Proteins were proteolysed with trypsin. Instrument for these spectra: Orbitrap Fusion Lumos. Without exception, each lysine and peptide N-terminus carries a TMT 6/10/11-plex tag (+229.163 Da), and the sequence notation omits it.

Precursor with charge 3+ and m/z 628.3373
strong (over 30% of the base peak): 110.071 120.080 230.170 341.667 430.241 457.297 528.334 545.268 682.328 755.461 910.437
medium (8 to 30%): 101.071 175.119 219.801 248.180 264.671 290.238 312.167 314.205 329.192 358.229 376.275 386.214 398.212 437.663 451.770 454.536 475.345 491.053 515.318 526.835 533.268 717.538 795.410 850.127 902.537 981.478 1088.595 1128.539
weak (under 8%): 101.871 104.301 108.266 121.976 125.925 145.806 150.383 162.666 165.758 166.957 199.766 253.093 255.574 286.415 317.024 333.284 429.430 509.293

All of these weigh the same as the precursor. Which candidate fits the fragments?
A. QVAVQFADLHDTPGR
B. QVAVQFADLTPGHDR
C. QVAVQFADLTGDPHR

Answer: A

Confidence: confident
Assigned peaks: 101.07 -> imm. Q | 110.07 -> imm. H | 120.08 -> imm. F | 175.12 -> y1 | 230.17 -> intact tag | 253.09 -> int HD | 312.17 -> y3-NH3 | 329.19 -> y3 | 341.67 -> y6++ | 358.23 -> b1 | 398.21 -> y7++ | 430.24 -> y4 | 457.30 -> b2 | 528.33 -> b3 | 545.27 -> y5 | 682.33 -> y6 | 755.46 -> b5 | 795.41 -> y7 | 902.54 -> b6 | 910.44 -> y8 | 981.48 -> y9 | 1088.60 -> b8 | 1128.54 -> y10